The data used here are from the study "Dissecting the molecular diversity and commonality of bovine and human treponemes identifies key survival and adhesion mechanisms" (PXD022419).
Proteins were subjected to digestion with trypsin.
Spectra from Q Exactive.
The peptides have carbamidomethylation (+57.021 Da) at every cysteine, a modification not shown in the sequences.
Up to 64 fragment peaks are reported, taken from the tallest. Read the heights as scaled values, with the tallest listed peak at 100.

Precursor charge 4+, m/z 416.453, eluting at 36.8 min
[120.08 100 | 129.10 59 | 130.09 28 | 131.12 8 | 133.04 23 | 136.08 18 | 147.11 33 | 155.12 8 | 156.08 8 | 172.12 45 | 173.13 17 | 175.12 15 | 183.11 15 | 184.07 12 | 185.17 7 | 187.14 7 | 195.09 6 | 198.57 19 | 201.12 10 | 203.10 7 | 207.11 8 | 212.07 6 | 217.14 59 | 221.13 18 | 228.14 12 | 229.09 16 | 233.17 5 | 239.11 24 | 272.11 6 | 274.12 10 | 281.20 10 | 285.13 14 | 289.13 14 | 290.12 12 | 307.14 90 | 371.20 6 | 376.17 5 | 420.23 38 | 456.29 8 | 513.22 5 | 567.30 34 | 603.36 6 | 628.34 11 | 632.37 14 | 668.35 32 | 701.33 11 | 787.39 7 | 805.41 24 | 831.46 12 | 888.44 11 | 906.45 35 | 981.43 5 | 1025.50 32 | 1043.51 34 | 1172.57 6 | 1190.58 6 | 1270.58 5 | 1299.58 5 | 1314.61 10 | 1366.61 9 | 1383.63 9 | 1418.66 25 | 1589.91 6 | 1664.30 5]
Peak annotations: 147.11 (y1+ +K), 307.14 (y2+ +C), 420.23 (y3+ +L), 567.30 (y4+ +F), 668.35 (y5+ +T), 805.41 (y6+ +H), 906.45 (y7+ +T), 1043.51 (y8+ +H), 1190.58 (y9+ +F), 1418.66 (y11+ +NN), 129.10 (y1-H2O+), 130.09 (y1-NH3+), 289.13 (y2-H2O+), 290.12 (y2-NH3+), 787.39 (y6-H2O+), 888.44 (y7-H2O+), 1025.50 (y8-H2O+), 1172.57 (y9-H2O+), 701.33 (y11-NH3++), 217.14 (a2+), 228.14 (int. IN), 229.09 (int. NN), 239.11 (int. HT), 274.12 (int. LC), 285.13 (int. FH), 513.22 (int. NNFH), 120.08 (F immonium), 133.04 (C(cam) immonium)
Proposed sequence: MINNFHTHTFLCK
ID confidence: 0.99
Also possible: -
Chemical formula: C74H111N21O19S2
Calculated monoisotopic mass: 1661.7807 Da
Matched intensity: 68%
Backbone bonds with an ion: 10 of 12
Source protein: Histidinol-phosphatase (FUT82_11690, A0A0B7GW58)
Position in protein: 1-13
Residues whose order the peaks leave open: M1-I2